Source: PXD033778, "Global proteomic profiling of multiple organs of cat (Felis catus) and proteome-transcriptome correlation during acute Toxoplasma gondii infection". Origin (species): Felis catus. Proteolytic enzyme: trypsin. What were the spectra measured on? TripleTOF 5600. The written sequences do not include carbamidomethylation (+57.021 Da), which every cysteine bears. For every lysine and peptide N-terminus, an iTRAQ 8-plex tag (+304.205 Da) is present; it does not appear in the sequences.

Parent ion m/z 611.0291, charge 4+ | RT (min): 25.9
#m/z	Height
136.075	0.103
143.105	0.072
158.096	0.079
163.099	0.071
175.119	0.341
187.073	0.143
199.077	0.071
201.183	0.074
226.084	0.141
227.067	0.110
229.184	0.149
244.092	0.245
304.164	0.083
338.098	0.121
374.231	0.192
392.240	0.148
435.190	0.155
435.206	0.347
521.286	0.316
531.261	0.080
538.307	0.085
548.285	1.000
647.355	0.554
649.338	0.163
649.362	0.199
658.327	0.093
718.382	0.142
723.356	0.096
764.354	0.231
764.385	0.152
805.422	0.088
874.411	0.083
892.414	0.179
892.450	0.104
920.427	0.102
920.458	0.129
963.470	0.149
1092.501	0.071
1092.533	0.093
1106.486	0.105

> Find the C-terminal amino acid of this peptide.
Arginine, symbol R.

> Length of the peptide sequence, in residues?
19 residues.

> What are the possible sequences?
SEQDQAENEGEDSAVLMER (99%)

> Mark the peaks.
y1-NH3 at 158.096; y1 at 175.119; EG internal at 187.073; QD internal at 244.092; y2 at 304.164; b1 at 392.240; y3 at 435.206; b2 at 521.286; y4-NH3 at 531.261; y4 at 548.285; y5 at 647.355; b3 at 649.338; y6 at 718.382; b4 at 764.385; y7 at 805.422; b5-H2O at 874.411; b5 at 892.414; y8 at 920.458; b6 at 963.470; b7 at 1092.501

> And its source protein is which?
Eukaryotic translation initiation factor 3 subunit C (LOC101090225, A0ABI7ZZD1), residues 532 to 550.

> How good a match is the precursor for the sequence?
theoretical_mz=611.0314; error=-3.8 ppm.

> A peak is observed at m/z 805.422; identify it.
That's y7 at m/z 805.422, in other words the last 7 residues (SAVLMER), charge 1+.